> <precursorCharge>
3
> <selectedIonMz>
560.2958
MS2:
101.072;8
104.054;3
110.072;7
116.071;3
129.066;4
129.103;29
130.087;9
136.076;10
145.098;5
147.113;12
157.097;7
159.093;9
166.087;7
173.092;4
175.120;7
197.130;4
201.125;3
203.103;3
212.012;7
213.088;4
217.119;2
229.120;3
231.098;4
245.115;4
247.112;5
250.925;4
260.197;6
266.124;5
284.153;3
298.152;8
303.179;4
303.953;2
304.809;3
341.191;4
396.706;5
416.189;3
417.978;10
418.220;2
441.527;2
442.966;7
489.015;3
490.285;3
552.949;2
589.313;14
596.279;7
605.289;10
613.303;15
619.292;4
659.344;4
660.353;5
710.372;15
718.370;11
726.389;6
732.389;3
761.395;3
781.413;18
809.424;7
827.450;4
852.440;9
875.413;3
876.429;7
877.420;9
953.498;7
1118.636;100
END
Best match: QARQEITAAGYTELK - confident
PTMs: none
Share of listed intensity explained: 38%
Backbone bonds with an ion: 8 of 14
Neutral mass: 1677.866 Da
Order not shown by the fragments: Q1-E5, G10-Y11, T12-E13
Labelled peaks: {"y1": 147.113, "y2": 260.197, "y4": 490.285, "y6": 710.372, "y7": 781.413, "y8": 852.440, "y9": 953.498, "b5": 613.303, "b6": 726.389, "b7": 827.450, "y1-H2O": 129.103, "y1-NH3": 130.087, "y8-NH3 2+": 418.220, "y11-H2O 2+": 589.313, "b5-NH3": 596.279, "b5-H2O 2+": 298.152, "b7-H2O": 809.424, "a1": 101.072, "imm. Y": 136.076}

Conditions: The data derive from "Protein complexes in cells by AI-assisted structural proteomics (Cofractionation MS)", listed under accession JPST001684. The sample analysed here came from Bacillus subtilis subsp. subtilis str. 168. Conditions of this sample: strain: 168. Enzyme: trypsin. What were the spectra measured on? Q Exactive.